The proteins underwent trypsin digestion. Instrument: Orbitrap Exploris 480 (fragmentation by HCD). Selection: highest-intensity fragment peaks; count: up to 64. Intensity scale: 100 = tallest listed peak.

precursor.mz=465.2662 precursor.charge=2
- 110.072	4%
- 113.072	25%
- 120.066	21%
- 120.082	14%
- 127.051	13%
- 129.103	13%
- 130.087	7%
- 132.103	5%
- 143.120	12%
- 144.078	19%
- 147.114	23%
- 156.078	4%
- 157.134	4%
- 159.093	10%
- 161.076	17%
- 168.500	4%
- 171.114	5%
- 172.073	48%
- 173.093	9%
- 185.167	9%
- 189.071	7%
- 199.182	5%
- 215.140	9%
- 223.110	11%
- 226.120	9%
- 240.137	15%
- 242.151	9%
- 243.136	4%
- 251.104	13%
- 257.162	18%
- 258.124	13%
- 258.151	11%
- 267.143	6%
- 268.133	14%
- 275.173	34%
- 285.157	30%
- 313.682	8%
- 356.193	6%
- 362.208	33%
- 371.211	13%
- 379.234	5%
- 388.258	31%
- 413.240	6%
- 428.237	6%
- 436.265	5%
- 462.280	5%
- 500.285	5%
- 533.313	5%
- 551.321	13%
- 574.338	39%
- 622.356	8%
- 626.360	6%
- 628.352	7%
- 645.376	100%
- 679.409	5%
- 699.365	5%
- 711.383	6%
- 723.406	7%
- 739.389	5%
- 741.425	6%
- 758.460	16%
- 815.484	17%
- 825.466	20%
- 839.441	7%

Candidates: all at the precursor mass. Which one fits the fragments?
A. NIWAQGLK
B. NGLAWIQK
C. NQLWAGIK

The answer is B. In terms of matched b and y ions, the counts are 2 for A, 10 for B and 5 for C.

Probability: 99%
Marked peaks: 129.103 -> y1-H2O, 130.087 -> y1-NH3, 143.120 -> int. GL-CO, 144.078 -> a2, 147.114 -> y1, 159.093 -> imm W, 171.114 -> int. GL, 172.073 -> b2, 242.151 -> int. IQ, 257.162 -> a3, 258.124 -> int. AW, 267.143 -> b3-H2O, 268.133 -> b3-NH3, 275.173 -> y2, 285.157 -> b3, 356.193 -> b4, 371.211 -> int. LAW, 388.258 -> y3, 574.338 -> y4, 628.352 -> y5-NH3, 645.376 -> y5, 758.460 -> y6, 815.484 -> y7